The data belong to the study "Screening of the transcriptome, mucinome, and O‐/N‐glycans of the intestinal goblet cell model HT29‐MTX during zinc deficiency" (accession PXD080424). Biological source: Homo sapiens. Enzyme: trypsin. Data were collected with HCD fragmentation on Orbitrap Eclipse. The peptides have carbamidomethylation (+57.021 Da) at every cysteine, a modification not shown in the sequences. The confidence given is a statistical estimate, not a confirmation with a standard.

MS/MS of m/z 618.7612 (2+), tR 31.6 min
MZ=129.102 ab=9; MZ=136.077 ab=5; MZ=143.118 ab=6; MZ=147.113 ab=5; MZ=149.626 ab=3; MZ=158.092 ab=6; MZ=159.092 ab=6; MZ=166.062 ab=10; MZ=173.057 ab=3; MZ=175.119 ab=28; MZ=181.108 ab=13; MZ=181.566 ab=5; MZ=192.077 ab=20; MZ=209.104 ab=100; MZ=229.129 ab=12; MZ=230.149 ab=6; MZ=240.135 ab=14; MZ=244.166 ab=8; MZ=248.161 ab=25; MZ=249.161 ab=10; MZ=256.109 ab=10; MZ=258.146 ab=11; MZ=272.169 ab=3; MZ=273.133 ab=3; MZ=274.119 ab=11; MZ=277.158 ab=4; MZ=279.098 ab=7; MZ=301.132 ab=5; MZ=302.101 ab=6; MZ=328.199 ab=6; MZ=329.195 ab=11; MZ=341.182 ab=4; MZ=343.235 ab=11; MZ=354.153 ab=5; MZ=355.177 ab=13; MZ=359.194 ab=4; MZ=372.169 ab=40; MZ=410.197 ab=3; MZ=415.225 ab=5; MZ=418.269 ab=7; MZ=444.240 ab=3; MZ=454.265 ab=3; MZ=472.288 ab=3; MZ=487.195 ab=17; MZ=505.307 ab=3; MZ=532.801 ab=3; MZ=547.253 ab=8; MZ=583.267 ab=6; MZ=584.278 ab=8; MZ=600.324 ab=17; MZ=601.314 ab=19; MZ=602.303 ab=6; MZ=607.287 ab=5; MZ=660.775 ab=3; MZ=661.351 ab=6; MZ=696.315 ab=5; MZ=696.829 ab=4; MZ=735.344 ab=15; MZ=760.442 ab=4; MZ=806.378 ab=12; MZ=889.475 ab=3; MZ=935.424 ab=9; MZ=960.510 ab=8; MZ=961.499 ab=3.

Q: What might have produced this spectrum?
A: DGEEAGAYDGPR
Certainty: firm

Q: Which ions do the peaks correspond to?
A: imm. Y = 136.077, y1-17 = 158.092, b2 = 173.057, y1 = 175.119, y2 = 272.169, b3 = 302.101, y3 = 329.195, y5 = 607.287, y7 = 735.344, y8 = 806.378, y9 = 935.424

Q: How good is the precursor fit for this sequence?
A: Expected m/z 618.7600; deviation +1.9 ppm.